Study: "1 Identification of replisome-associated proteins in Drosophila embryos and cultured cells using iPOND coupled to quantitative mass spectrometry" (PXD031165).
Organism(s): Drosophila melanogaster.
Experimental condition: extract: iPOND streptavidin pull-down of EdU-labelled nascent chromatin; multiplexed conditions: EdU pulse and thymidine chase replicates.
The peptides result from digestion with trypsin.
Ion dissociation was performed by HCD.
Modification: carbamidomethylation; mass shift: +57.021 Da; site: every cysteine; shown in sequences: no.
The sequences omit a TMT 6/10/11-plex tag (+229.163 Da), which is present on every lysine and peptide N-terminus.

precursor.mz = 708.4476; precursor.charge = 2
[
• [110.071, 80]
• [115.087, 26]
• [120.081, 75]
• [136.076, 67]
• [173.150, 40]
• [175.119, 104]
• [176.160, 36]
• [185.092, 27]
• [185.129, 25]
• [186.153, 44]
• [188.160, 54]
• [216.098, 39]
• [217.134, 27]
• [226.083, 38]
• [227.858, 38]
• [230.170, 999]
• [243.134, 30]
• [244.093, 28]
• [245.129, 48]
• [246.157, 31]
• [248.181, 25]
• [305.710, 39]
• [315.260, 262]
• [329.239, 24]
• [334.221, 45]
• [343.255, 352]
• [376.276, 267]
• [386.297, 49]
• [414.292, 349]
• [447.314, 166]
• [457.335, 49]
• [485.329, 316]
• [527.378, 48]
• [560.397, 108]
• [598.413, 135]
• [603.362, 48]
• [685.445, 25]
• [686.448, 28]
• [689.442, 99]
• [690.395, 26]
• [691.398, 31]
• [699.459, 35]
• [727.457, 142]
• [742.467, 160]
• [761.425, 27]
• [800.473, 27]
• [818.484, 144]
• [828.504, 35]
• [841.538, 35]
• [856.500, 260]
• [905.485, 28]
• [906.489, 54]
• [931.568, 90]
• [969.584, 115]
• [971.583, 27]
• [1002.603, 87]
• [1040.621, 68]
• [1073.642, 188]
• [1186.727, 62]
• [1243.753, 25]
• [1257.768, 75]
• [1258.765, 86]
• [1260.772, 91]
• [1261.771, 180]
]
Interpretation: IAAIEELAK
Conf.: 99%
Other possibilities: nothing close
Modifications: only the fixed ones; Calculated mass: 1414.8801 Da; Precursor mass error: +0.4 ppm; Explained intensity: 69%; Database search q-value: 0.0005; Precursor neutral mass: 1414.881 Da; Residues whose order the peaks leave open: none
Matched peaks: 185.129 (internal-AI), 230.170 (whole tag), 243.134 (internal-IE), 315.260 (a1), 343.255 (b1), 376.276 (y1), 386.297 (a2), 414.292 (b2), 447.314 (y2), 457.335 (a3), 485.329 (b3), 560.397 (y3), 598.413 (b4), 689.442 (y4), 699.459 (a5), 727.457 (b5), 800.473 (y5-18), 818.484 (y5), 828.504 (a6), 856.500 (b6), 931.568 (y6), 969.584 (b7), 1002.603 (y7), 1040.621 (b8), 1073.642 (y8)